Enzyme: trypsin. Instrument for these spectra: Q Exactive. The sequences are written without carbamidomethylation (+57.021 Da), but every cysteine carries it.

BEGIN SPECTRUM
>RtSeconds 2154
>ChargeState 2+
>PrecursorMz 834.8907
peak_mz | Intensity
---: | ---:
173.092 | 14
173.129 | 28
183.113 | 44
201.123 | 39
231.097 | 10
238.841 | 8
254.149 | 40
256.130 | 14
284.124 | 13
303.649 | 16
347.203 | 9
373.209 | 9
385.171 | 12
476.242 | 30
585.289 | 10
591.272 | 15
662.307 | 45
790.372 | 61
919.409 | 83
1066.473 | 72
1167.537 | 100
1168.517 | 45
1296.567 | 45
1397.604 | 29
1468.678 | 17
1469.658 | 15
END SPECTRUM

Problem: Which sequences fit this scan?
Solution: {"VTATETFEQADEATR": 0.99}

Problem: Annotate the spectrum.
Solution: 173.092 [internal TA], 173.129 [a2], 183.113 [b2-H2O], 201.123 [b2], 231.097 [internal TE], 254.149 [b3-H2O], 347.203 [y3], 373.209 [b4], 476.242 [y4], 585.289 [b6-H2O], 591.272 [y5], 662.307 [y6], 790.372 [y7], 919.409 [y8], 1066.473 [y9], 1167.537 [y10], 1296.567 [y11], 1397.604 [y12], 1468.678 [y13]

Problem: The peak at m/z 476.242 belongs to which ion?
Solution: The annotation at m/z 476.242 is y4, which stands for the last 4 residues (EATR), charge 1+.